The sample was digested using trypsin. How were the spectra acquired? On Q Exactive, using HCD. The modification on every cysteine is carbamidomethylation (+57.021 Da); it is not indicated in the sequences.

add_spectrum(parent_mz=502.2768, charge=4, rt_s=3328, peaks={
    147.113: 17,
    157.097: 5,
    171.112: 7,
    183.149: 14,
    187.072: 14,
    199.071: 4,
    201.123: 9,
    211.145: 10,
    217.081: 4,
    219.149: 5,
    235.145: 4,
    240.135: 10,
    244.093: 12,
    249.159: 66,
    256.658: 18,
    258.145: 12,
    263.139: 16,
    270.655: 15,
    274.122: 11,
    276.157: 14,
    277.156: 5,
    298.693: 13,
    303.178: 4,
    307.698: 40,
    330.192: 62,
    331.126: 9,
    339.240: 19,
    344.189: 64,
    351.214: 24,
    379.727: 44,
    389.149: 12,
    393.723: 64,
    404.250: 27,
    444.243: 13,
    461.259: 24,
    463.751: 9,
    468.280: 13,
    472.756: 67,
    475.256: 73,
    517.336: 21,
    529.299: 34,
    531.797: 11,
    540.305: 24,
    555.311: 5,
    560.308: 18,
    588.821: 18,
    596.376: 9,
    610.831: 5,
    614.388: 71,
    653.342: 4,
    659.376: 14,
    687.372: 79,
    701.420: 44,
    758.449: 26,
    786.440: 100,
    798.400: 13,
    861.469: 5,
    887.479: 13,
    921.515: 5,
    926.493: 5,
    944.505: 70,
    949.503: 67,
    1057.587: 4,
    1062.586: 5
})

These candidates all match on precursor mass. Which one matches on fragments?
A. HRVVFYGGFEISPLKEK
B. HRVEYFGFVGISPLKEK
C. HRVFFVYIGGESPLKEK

Chosen: C (HRVFFVYIGGESPLKEK). b and y ions matched in the spectrum: 9 for A, 9 for B and 28 for C.

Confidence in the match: 99%
Interpreted peaks: b6 at 786.440; b5 at 687.372; b7++ at 475.256; y5 at 614.388; y9 at 944.505; b7 at 949.503; y9++ at 472.756; int(YI-CO) at 249.159; b6++ at 393.723; b5++ at 344.189; y6 at 701.420; y5++ at 307.698; y10++ at 529.299; y3 at 404.250; a6 at 758.449; y6++ at 351.214; b4 at 540.305; y4 at 517.336; int(PLK) at 339.240; b10++ at 588.821; b9++ at 560.308; y1 at 147.113; int(VY) at 263.139; b4++ at 270.655; y2 at 276.157; a5 at 659.376; int(PL-CO) at 183.149; int(GE) at 187.072; y5-H2O++ at 298.693; y8++ at 444.243; int(PLKE) at 468.280; y8 at 887.479; y2-H2O at 258.145; int(GGE) at 244.093; b8++ at 531.797; int(PL) at 211.145; int(GGES) at 331.126; y9-H2O++ at 463.751; y5-H2O at 596.376; int(IG) at 171.112; y9-H2O at 926.493; y11++ at 610.831; a7 at 921.515; int(YI) at 277.156; b8 at 1062.586; b11++ at 653.342; int(VY-CO) at 235.145; y10 at 1057.587; int(ES) at 217.081; int(ES-H2O) at 199.071